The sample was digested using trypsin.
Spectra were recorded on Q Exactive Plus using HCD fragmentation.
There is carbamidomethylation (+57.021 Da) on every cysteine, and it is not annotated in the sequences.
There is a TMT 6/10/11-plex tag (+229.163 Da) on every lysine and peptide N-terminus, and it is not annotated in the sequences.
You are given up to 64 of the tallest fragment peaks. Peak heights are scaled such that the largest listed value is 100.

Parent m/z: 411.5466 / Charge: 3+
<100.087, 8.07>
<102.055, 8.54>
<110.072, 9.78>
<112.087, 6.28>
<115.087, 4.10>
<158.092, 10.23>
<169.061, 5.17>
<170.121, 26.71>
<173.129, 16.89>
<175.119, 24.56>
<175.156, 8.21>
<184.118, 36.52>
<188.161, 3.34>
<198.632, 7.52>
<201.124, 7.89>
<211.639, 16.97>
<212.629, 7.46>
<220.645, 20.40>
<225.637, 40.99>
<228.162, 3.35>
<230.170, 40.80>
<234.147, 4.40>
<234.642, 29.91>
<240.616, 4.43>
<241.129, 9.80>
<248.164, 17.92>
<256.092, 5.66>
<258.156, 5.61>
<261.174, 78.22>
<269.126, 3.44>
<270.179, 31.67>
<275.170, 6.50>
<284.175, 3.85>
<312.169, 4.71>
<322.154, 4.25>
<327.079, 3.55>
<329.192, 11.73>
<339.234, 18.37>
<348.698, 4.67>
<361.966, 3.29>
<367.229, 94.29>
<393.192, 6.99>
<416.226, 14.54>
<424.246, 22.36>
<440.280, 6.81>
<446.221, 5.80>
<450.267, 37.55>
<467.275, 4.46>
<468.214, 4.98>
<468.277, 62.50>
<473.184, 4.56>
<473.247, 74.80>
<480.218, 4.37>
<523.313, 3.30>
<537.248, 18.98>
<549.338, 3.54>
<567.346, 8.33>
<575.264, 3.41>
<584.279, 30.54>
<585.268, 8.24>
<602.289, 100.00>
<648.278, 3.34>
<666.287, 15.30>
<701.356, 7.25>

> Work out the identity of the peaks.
{"y1 +R": 175.119, "y2 +M(ox)": 322.154, "y3 +A": 393.192, "y4²⁺ +S": 240.616, "y5 +G": 537.248, "y5²⁺": 269.126, "y6 +E": 666.287, "b1 +H": 367.229, "b1²⁺": 184.118, "b2 +T": 468.277, "b2²⁺": 234.642, "b3 +V": 567.346, "b3²⁺": 284.175, "b4²⁺ +E": 348.698, "y1-NH3": 158.092, "y2-CH4SO": 258.156, "y3-CH4SO": 329.192, "y4-CH4SO": 416.226, "y5-CH4SO": 473.247, "y6-CH4SO": 602.289, "y6-H2O": 648.278, "y7-CH4SO": 701.356, "b2-H2O": 450.267, "b2-H2O²⁺": 225.637, "b3-H2O": 549.338, "b3-H2O²⁺": 275.170, "a1": 339.234, "a2": 440.280, "internal TV-CO": 173.129, "internal TV": 201.124, "Imm-E": 102.055, "Imm-H": 110.072, "Imm-R-NH3": 112.087, "intact tag": 230.170}

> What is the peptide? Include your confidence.
HTVEGSAM(ox)R 99%

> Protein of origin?
Family with sequence similarity 83 member H (FAM83H, A0A1D5PUM9), residues 350 to 358.

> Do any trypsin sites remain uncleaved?
Missed cleavages: none.

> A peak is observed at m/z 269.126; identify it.
For m/z 269.126, the assignment is y5²⁺: the last 5 residues (GSAMR), charge 2+.

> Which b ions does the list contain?
b1, b2, b3 and b4.